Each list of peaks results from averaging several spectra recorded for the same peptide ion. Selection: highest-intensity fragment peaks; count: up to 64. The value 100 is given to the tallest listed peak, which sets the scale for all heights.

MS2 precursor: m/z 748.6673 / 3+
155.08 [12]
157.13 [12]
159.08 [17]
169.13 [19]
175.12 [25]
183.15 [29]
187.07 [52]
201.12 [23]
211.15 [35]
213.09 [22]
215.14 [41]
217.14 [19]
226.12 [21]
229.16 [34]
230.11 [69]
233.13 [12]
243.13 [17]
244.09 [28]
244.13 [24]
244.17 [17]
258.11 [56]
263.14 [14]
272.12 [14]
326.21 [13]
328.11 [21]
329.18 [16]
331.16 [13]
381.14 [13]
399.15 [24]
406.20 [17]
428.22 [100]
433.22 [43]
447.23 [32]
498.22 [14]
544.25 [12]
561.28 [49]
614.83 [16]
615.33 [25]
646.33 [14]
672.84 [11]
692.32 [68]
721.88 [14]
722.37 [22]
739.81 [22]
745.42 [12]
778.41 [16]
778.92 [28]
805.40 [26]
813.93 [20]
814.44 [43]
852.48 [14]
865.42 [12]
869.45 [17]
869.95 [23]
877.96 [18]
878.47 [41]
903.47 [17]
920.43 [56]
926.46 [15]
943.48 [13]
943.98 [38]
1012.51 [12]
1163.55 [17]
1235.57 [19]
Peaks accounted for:
* 175.12 = y(1)
* 433.22 = y(4)
* 561.28 = y(5)
* 692.32 = y(6)
* 805.40 = y(7)
* 920.43 = y(8)
* 1163.55 = y(11)
* 544.25 = y(5)-NH3
Leading candidate: GDYPDDAVFTGSVDIMQGNSR
Confidence: probable, 90%
Modifications: none | Chemical formula: C94H142N26O36S | Intensity explained: 18%

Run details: The sample originates from Escherichia coli. MS2 fragmentation method: HCD.